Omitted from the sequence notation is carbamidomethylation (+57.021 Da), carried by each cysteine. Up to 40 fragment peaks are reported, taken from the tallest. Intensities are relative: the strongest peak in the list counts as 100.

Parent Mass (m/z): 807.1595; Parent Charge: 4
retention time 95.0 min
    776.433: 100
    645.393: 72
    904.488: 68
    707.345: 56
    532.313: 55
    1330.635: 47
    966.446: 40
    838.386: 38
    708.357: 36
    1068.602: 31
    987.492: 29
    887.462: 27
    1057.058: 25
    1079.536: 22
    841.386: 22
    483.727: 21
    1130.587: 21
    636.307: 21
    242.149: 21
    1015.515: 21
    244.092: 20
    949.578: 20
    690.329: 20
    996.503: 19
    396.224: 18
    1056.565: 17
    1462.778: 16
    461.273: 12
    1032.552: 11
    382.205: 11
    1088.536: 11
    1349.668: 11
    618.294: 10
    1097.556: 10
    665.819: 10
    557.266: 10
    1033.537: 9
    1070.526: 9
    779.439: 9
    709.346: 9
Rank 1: QLHEQAMQFGQLLTHLDTTQQMIANSLK as its M+1 isotope (leaning, 80%) / QLHEQAMQFGQ(deam)LLTHLDTTQQMIANSLK (doubtful, 10%)
The 1 Da shift has two readings: isotope or deamidation.
Protein's organism: Homo sapiens
Labelled peaks (top candidate): 242.15 -> b2, 461.27 -> y4, 483.73 -> b8^2, 532.31 -> y5, 557.27 -> b9^2, 618.29 -> b5-H2O, 636.31 -> b5, 645.39 -> y6, 690.33 -> b6-NH3, 707.35 -> b6, 776.43 -> y7, 838.39 -> b7, 887.46 -> y8-NH3, 904.49 -> y8, 966.45 -> b8, 987.49 -> b17-NH3^2, 1015.52 -> y9-NH3, 1032.55 -> y9, 1056.57 -> y19^2, 1057.06 -> y19^2 isotope, 1088.54 -> b19-NH3^2, 1349.67 -> y12, 1462.78 -> y13

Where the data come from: The sample material stems from Homo sapiens. Recorded for this sample: material: lung tissue; clinical group: lung adenocarcinoma tumor; method: nanoLC-MS/MS, Q Exactive Plus, data-dependent, label-free. Proteins were cut into peptides with trypsin. Fragment ions were generated by HCD.